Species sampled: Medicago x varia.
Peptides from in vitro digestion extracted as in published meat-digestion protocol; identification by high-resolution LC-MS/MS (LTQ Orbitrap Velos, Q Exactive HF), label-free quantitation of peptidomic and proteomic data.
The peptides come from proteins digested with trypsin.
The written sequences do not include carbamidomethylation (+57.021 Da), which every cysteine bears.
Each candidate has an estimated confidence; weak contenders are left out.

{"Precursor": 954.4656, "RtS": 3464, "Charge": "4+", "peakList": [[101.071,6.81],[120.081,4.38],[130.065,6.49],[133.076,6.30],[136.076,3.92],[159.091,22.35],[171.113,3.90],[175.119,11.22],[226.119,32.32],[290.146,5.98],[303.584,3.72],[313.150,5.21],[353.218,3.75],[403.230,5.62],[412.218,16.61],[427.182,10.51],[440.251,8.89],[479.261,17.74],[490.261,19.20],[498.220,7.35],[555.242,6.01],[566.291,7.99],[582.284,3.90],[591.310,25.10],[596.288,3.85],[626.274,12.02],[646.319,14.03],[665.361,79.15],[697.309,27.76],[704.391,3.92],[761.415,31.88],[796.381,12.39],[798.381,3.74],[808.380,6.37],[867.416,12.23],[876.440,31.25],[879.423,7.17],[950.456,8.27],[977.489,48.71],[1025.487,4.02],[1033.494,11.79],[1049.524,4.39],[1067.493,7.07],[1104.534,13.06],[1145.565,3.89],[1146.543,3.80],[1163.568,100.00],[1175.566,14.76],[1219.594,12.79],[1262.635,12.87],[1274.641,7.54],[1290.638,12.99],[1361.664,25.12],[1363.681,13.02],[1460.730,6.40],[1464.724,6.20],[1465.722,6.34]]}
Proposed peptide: VSPQPGVPAEEAGAAVAAESSTGTWTTVWTDGLTSLDR
ID confidence: 99%
Modifications: none
Monoisotopic mass: 3813.8333 Da
Measured neutral mass: 3813.833 Da
Stretches of unproven order: V1-Q4, P5-G6, P8-G13, A17-W25
Interpreted peaks:
mz,ion
1163.568,y_10
665.361,b_7
977.489,y_9
226.119,internal-PQ
761.415,y_7
876.440,y_8
1361.664,b_15
591.310,y_5
159.091,Imm-W
490.261,y_4
479.261,internal-PQPGV
412.218,b_4
1363.681,y_12
1290.638,b_14
1262.635,y_11
1219.594,b_13
867.416,y_15-H2O^2+
1033.494,y_19-H2O^2+
175.119,y_1
427.182,internal-PAEE
566.291,b_6
498.220,internal-PAEEA
101.071,Imm-Q
1460.730,b_16
1465.722,y_13 iso1
1464.724,y_13
555.242,internal-PAEEAG
290.146,y_2
403.230,y_3
313.150,internal-SPQ
704.391,y_6
171.113,internal-AV
582.284,y_10^2+
1146.543,y_10-NH3